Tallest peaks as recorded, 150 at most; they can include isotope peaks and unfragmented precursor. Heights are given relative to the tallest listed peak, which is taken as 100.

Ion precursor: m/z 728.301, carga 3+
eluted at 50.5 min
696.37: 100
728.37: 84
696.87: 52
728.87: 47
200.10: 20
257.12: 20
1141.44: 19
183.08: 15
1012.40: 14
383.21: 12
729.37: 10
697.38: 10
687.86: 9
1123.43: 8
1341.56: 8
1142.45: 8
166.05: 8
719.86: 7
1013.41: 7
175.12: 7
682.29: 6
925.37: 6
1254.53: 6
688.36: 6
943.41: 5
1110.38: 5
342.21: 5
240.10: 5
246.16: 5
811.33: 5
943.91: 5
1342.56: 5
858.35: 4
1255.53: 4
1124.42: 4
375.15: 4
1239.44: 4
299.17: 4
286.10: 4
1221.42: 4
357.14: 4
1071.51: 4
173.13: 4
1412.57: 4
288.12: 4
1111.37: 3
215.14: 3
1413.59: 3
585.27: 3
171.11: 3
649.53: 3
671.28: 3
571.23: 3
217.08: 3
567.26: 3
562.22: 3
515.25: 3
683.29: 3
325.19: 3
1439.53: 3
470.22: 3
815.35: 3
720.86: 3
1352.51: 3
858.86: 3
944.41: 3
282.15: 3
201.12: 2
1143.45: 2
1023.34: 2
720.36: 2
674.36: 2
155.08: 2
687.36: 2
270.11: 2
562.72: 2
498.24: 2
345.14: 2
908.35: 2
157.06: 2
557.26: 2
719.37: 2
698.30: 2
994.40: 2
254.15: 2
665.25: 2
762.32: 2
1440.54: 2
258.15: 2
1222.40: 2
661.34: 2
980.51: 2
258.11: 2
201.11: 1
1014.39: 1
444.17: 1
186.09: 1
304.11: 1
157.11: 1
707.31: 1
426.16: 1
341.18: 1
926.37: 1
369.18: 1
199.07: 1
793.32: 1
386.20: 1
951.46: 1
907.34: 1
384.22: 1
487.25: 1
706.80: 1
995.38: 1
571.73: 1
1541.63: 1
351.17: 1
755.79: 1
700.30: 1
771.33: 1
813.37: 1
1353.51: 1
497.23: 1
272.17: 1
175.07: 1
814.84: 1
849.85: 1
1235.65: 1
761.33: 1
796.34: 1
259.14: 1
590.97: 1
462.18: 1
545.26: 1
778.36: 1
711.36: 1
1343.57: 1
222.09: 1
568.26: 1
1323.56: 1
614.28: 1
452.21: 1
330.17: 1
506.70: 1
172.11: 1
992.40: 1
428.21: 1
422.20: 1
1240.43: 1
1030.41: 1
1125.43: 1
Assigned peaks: none
Potential peptides: no reliable match

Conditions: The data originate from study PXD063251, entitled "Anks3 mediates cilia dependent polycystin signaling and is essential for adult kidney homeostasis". This sample is of Mus musculus origin. Anti-Anks3 immunoprecipitation with Protein G magnetic beads; SDS-PAGE, 75 kDa band excised, in-gel reduction, alkylation and trypsin digestion; nanoACQUITY C18 nanoLC, Orbitrap HCD MS/MS, label-free quantitation, triplicate injections. Experimental condition: strain: Pkd1 flox/flox; Pax8rtTA; TetOCre; material: primary kidney cell culture; extract: anti-Anks3 immunoprecipitate, 75 kDa gel band. The digest was prepared with trypsin. Spectra were acquired on Q Exactive Plus.